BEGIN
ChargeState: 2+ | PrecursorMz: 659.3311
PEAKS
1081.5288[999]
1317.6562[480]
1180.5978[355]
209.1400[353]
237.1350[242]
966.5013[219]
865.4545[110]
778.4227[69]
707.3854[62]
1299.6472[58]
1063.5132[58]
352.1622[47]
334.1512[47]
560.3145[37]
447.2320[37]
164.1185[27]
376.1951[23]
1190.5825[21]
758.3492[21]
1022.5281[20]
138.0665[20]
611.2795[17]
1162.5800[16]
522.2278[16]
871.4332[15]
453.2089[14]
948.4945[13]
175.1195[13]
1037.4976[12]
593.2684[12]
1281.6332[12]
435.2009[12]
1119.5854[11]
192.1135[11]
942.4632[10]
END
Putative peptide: HVDTSAFLAGSGR, near certain
Modifications: none
Molecular formula: C56H88N18O19
Monoisotopic mass: 1316.6473 Da
Share of listed intensity explained: 94%
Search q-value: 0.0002
Source protein: Stromal cell-derived factor 2 (LOC113492843, A0A7E5VDG0)
Position in protein: 164-176
Order not fixed by the main ion series: G10-G12
What each peak is: y1 = 175.1195; y4 = 376.1951; y5 = 447.2320; y6 = 560.3145; y7 = 707.3854; y8 = 778.4227; y9 = 865.4545; y10 = 966.5013; y11 = 1081.5288; y12 = 1180.5978; b2 = 237.1350; b3 = 352.1622; b4 = 453.2089; b6 = 611.2795; b7 = 758.3492; b8 = 871.4332; b9 = 942.4632; y10-H2O = 948.4945; y11-H2O = 1063.5132; y12-H2O = 1162.5800; b3-H2O = 334.1512; b4-H2O = 435.2009; b5-H2O = 522.2278; b6-H2O = 593.2684; a2 = 209.1400; p = 1317.6562

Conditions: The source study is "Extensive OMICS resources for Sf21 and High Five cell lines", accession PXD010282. The study's record names Spodoptera frugiperda and Trichoplusia ni. Sample details: strain: High Five; material: cells; extract: tryptic peptides, high pH reversed-phase prefractionated; method: MaxQuant Andromeda peak list, HCD FTMS. Protein cleavage by trypsin. Fragment m/z values are singly charged equivalents where a charge could be assigned, and as recorded otherwise.